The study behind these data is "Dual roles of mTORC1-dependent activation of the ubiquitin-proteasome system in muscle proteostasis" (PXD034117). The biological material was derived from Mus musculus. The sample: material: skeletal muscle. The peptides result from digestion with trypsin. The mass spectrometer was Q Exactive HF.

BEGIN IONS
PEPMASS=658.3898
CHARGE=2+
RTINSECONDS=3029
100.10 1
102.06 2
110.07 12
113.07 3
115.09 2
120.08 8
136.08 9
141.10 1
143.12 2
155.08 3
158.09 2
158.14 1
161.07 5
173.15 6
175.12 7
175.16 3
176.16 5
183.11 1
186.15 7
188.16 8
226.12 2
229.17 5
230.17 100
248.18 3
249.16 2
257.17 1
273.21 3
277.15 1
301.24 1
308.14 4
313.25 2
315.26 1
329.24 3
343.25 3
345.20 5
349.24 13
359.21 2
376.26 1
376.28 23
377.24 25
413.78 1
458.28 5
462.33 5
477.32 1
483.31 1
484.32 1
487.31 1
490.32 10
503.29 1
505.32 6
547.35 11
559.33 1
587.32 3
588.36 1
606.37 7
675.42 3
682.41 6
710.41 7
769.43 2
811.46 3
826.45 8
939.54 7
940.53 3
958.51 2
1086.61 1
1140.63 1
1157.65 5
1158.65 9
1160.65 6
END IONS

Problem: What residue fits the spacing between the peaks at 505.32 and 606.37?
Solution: The peaks are 101.05 apart, matching threonine (T) with residue mass 101.05.

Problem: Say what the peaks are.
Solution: 376.28 [y(1)] | 505.32 [y(2)] | 606.37 [y(3)] | 769.43 [y(4)] | 826.45 [y(5)] | 939.54 [y(6)] | 377.24 [b(1)] | 490.32 [b(2)] | 547.35 [b(3)] | 710.41 [b(4)] | 811.46 [b(5)] | 487.31 [y(2)-H2O] | 588.36 [y(3)-H2O] | 349.24 [a(1)] | 462.33 [a(2)] | 682.41 [a(4)] | 102.06 [immonium E] | 120.08 [immonium F] | 136.08 [immonium Y] | 230.17 [intact tag]

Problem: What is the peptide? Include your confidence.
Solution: (tmt)-FLGYTEK(tmt)
Match confidence: 0.99